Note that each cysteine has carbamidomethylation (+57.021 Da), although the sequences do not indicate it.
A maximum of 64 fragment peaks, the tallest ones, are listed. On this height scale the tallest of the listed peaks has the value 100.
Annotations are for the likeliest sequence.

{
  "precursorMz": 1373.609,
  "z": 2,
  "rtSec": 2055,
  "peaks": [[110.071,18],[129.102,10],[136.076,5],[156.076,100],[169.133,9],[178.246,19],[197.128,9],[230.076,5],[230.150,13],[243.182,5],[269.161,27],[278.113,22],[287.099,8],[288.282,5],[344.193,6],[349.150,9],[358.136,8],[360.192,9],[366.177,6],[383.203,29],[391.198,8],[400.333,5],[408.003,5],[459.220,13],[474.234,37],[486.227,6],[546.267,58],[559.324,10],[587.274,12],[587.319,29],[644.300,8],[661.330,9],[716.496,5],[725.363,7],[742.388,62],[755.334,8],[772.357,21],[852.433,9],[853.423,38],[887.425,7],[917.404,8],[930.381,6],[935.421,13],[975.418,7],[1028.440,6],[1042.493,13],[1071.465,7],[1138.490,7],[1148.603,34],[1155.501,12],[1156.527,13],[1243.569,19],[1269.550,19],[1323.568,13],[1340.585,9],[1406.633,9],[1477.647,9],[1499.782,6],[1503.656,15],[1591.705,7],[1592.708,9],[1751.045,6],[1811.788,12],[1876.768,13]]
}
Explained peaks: 156.076 -> y1 +H; 269.161 -> y2 +I; 383.203 -> y3 +N; 546.267 -> y4 +Y; 742.388 -> y6 +PV; 1042.493 -> y9 +GDQ; 1156.527 -> y10 +N; 1243.569 -> y11 +S; 1406.633 -> y12 +Y; 1591.705 -> y14 +NA; 1811.788 -> y16 +GY; 230.150 -> b2 +TK; 344.193 -> b3 +N; 459.220 -> b4 +D; 587.274 -> b6 +GA; 644.300 -> b7 +G; 772.357 -> b8 +Q; 935.421 -> b9 +Y; 1155.501 -> b11 +GY; 1269.550 -> b12 +N; 1340.585 -> b13 +A; 1503.656 -> b14 +Y; 1876.768 -> b18; 366.177 -> y3-NH3; 725.363 -> y6-NH3; 853.423 -> y7-NH3; 1071.465 -> y19-H2O++; 755.334 -> b8-NH3; 917.404 -> b9-H2O; 975.418 -> b10-NH3; 1323.568 -> b13-NH3; 930.381 -> b18-NH3++; 169.133 -> int. PV-CO; 197.128 -> int. PV; 230.076 -> int. ND; 278.113 -> int. YN; 287.099 -> int. NDG; 349.150 -> int. GQY; 358.136 -> int. NDGA; 360.192 -> int. PVY; 391.198 -> int. YNI; 474.234 -> int. PVYN; 587.319 -> int. PVYNI; 110.071 -> Imm-H; 136.076 -> Imm-Y; 1592.708 -> y14 isotope
Possible identities:
#1 TKNDGAGQYGYNAYSNGDQPVYNIH - confident
Theoretical neutral mass: 2745.2055 Da | Matched intensity: 83% | Cleavages seen: 19 of 24 | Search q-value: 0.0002 | Measured neutral mass: 2745.203 Da | Order taken from the database: T1-K2, G5-A6, G10-Y11, G17-D18, P20-V21

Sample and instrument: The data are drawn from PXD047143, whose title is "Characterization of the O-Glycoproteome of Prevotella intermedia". Sample species: Prevotella intermedia ATCC 25611 = DSM 20706. Peptides were generated by digestion with trypsin. Spectra were acquired on Orbitrap Fusion Lumos.